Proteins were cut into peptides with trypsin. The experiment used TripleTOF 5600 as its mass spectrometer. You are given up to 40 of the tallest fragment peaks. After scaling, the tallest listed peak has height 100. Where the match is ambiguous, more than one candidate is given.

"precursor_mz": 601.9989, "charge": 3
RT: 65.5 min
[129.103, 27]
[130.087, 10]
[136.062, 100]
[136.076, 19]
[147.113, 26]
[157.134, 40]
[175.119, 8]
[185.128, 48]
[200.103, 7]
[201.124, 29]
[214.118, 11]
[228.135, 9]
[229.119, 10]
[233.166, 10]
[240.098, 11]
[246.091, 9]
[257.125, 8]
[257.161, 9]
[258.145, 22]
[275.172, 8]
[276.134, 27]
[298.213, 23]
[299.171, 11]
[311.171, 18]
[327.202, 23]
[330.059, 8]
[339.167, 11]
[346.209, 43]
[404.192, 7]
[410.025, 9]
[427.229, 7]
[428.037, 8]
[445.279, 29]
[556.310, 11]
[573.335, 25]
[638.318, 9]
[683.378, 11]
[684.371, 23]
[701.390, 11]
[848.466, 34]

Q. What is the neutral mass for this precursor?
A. (m/z − 1.00728) × 3 = 1802.975 Da.

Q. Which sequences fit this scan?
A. IALVNMNSLFQQVAQK
Match probability: 0.99
Not ruled out: n/a

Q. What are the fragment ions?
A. 185.128 [b2] | 346.209 [y3] | 157.134 [a2] | 848.466 [y7] | 201.124 [internal SL] | 445.279 [y4] | 276.134 [internal FQ] | 129.103 [y1-18] | 147.113 [y1] | 573.335 [y5] | 298.213 [b3] | 327.202 [internal LVN] | 684.371 [y6-17] | 258.145 [y2-17] | 214.118 [internal VN] | 701.390 [y6] | 299.171 [internal QVA] | 556.310 [y5-17] | 130.087 [y1-17] | 246.091 [internal NM] | 257.161 [y2-18] | 228.135 [internal QV] | 275.172 [y2] | 257.125 [internal QQ] | 427.229 [internal QQVA] | 404.192 [internal FQQ] | 200.103 [internal AQ]

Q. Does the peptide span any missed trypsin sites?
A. Count: 0.

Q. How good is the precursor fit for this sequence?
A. The error is +2.0 ppm relative to the theoretical m/z of 601.9977.

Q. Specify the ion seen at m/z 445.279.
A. The annotation at m/z 445.279 is y4, which stands for the last 4 residues (VAQK), charge 1+.

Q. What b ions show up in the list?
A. b2 and b3.